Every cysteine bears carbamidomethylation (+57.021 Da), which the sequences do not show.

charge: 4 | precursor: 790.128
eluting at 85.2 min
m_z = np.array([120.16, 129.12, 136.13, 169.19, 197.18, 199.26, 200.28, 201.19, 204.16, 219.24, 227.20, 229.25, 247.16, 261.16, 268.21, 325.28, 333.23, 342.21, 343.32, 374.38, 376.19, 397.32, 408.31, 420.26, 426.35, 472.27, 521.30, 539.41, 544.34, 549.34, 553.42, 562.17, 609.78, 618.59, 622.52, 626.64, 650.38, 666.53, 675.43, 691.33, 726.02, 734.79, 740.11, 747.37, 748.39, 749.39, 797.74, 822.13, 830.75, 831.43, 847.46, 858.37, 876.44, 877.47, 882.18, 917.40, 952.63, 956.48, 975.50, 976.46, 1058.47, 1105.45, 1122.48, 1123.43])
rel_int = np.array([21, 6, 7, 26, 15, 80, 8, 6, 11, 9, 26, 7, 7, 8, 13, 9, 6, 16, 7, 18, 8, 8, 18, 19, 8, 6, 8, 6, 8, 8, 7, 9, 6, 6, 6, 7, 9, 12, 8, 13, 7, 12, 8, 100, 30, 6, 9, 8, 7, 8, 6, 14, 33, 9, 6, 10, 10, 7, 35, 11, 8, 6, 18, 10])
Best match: not identified

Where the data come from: The sample: organism: Salmonella enterica serovar Typhimurium; material: cells; medium: M9CA medium with glucose. Proteolysis was carried out with trypsin. The experiment used Orbitrap Fusion Lumos as its mass spectrometer. MS2 resolution: low (0.5 m/z tolerance).